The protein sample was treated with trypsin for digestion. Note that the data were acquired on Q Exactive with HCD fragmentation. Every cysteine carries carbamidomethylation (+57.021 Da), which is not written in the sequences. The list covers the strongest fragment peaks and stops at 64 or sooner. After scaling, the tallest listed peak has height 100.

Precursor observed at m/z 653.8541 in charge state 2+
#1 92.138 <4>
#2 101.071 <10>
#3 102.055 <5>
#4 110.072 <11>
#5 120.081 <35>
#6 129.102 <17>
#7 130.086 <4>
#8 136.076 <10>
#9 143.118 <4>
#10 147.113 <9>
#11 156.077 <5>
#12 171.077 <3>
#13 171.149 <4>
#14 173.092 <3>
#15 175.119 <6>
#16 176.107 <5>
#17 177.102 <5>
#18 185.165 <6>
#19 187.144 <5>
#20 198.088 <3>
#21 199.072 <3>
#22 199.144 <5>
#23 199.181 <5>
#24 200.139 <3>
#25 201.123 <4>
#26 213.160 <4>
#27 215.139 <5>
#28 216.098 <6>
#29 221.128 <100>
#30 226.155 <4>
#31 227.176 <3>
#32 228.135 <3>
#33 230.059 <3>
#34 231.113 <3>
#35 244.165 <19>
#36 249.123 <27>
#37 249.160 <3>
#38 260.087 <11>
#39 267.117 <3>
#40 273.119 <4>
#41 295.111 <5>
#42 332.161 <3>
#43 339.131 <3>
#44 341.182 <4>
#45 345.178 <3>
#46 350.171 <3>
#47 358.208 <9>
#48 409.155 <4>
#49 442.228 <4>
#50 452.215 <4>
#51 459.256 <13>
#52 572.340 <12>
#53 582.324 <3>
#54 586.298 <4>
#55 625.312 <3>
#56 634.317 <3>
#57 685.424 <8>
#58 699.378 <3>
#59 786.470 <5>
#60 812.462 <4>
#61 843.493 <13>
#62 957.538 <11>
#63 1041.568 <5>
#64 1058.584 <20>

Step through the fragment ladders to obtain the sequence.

The precursor's neutral mass is 1305.694 Da, given m/z 653.8541 and charge 2+.

The y series is read from the C-terminus and starts from water plus a proton (19.018):
y1 147.113: +128.095 = K
y2 244.165: +97.052 = P
y3 358.208: +114.043 = N
y4 459.256: +101.048 = T
y5 572.340: +113.084 = L/I
y6 685.424: +113.084 = L/I
y7 786.470: +101.046 = T
y8 843.493: +57.023 = G
y9 957.538: +114.045 = N
y10 1058.584: +101.046 = T
Gap from the last y ion to MH+: 248.12 = a mass that would fit F + T

The b series is read from the N-terminus and starts from a proton (1.007):
b2 249.123: +248.116 = a mass that would fit F + T
b3 350.171: +101.048 = T

Partial sequence: [248.116 Da]TNGTLLTNPK. L stands for leucine or isoleucine, which have the same mass.

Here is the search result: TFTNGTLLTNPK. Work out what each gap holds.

TF accounts for the 248.116 gap (calc. 248.116).
Total: 1305.693 Da calculated, 1305.694 Da from the precursor.

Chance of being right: 99%
Interpreted peaks: 147.113: y1; 244.165: y2; 358.208: y3; 459.256: y4; 572.340: y5; 685.424: y6; 786.470: y7; 843.493: y8; 957.538: y9; 1058.584: y10; 249.123: b2; 350.171: b3; 129.102: y1-H2O; 130.086: y1-NH3; 226.155: y2-H2O; 341.182: y3-NH3; 442.228: y4-NH3; 231.113: b2-H2O; 332.161: b3-H2O; 221.128: a2; 187.144: internal-TL-CO; 198.088: internal-TN-H2O; 199.181: internal-LL-CO; 215.139: internal-TL; 216.098: internal-TN; 227.176: internal-LL; 273.119: internal-TNG; 120.081: Imm-F